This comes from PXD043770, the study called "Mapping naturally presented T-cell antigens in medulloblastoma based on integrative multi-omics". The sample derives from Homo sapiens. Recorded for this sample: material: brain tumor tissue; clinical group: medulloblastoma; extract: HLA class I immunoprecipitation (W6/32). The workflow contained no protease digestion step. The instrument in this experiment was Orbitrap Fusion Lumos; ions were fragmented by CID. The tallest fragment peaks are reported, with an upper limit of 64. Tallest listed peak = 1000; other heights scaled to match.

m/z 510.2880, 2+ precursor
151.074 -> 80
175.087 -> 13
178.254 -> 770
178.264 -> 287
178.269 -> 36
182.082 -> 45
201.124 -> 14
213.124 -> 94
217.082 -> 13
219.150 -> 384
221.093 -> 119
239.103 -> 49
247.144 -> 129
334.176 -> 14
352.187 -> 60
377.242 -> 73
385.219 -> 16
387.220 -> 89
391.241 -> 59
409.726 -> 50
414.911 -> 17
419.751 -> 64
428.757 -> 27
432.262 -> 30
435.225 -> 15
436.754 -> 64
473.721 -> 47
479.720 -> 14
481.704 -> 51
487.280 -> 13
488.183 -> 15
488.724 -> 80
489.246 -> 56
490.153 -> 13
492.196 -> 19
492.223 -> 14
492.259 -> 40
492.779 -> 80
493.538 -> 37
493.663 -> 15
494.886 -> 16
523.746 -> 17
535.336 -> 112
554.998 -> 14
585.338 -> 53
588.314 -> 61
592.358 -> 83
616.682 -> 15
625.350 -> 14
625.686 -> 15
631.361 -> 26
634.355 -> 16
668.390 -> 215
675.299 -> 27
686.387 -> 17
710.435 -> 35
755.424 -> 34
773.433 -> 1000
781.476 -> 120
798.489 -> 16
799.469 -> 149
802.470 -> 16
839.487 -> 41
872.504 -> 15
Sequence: FVGKVHIGY
ID confidence: 99%
Could also be: nothing close
Modifications: none
Formula: C50H74N12O11
Theoretical neutral mass: 1018.5600 Da
Precursor mass error: +1.4 ppm
Intensity explained: 49%
Cleavages seen: 7 of 8
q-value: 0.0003
Protein match: GTP cyclohydrolase 1 (GCH1, P30793)
Species: Homo sapiens
Observed mass: 1018.561 Da
Residues the ladder does not order: G3-K4
Explained peaks:
  773.433 y7+
  219.150 a2+
  668.390 b6+
  247.144 b2+
  781.476 b7+
  221.093 y2-H2O+
  387.220 y7++
  419.751 b8++
  436.754 y8++
  588.314 y5+
  352.187 y3+
  391.241 b7++
  489.246 y4+
  239.103 y2+
  182.082 y1+
  432.262 b4+
  872.504 y8+
  334.176 y3-H2O+